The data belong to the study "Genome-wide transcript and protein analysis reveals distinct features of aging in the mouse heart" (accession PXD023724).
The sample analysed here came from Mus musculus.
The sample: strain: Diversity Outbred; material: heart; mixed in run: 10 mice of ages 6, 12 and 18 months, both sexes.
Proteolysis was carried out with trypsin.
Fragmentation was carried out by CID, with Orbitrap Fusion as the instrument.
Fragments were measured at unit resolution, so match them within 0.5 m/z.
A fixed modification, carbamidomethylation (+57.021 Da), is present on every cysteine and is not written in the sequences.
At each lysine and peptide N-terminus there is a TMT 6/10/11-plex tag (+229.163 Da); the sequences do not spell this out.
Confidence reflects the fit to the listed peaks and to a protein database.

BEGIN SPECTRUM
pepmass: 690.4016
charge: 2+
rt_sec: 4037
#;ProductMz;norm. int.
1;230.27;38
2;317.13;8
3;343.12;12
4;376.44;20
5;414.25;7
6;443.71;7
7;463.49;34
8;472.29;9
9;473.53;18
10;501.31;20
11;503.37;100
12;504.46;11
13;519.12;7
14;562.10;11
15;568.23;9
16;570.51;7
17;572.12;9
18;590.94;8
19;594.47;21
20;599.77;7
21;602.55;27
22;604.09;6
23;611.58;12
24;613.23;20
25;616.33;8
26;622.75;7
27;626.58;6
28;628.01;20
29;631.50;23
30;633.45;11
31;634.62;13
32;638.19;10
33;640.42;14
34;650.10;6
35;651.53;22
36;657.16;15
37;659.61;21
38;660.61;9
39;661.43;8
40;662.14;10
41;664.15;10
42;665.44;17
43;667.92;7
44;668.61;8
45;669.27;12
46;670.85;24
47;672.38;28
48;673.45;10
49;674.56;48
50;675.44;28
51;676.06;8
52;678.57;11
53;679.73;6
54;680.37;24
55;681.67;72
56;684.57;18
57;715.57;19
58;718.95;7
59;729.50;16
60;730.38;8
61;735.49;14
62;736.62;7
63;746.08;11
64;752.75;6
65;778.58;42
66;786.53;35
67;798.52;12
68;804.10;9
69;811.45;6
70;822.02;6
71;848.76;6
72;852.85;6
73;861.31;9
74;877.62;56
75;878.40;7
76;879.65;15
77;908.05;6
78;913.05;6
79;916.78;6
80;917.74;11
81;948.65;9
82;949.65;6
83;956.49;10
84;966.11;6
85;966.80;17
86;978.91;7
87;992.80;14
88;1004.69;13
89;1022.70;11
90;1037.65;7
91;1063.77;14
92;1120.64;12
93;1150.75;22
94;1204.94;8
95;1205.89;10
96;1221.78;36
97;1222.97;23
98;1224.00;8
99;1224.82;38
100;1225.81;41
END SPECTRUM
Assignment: SADVLAMSK
Match confidence: 99%
Chemical formula: C54[13C]8H108N12[15N]2O18S
Calculated monoisotopic mass: 1378.7896 Da
Error: -0.7 ppm
Intensity explained: 32%
Observed mass: 1378.789 Da
Peptide ends: one end was not made by the enzyme
Order taken from the database: none
Fragment matches: y(1) (376.44); y(2) (463.49); y(3) (594.47); y(4) (665.44); y(5) (778.58); y(6) (877.62); y(7) (992.80); y(8) (1063.77); b(3) (503.37); b(4) (602.55); b(5) (715.57); b(6) (786.53); b(7) (917.74); b(8) (1004.69); p-H2O++ (681.67); b(3) iso1 (504.46)